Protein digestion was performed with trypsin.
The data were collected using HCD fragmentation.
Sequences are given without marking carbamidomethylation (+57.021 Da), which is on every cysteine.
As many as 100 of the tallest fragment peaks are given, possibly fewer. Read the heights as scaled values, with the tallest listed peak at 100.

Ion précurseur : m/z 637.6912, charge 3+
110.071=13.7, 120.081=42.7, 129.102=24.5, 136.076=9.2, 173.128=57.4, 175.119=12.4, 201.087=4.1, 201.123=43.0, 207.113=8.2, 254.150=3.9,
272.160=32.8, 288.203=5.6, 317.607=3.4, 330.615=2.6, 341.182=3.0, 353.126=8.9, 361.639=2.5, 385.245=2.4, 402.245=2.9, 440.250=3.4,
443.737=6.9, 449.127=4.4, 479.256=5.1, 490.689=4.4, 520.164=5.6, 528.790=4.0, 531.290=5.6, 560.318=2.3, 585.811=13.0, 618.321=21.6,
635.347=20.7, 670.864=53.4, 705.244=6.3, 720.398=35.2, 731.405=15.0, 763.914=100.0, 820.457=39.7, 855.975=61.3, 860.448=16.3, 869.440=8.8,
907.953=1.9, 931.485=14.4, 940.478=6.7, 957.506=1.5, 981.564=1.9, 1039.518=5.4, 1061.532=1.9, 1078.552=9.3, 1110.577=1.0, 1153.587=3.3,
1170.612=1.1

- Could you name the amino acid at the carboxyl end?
  Arginine, written R.

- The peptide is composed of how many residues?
  19 residues long.

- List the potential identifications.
  SLALSVAVNVAPGRLCAGR (very high, 99%)

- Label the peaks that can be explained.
  y(1): 175.119
y(8)^2+: 443.737
y(9): 957.506
y(9)^2+: 479.256
y(10)^2+: 528.790
y(11): 1170.612
y(11)^2+: 585.811
y(12)^2+: 635.347
y(13)^2+: 670.864
y(14)^2+: 720.398
y(15)^2+: 763.914
y(16)^2+: 820.457
y(17)^2+: 855.975
b(2): 201.123
b(3): 272.160
b(4): 385.245
y(8)-NH3: 869.440
y(9)-NH3: 940.478
y(11)-NH3: 1153.587
b(3)-H2O: 254.150
a(2): 173.128

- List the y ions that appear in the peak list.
  y1, y8, y9, y10, y11, y12, y13, y14, y15, y16 and y17.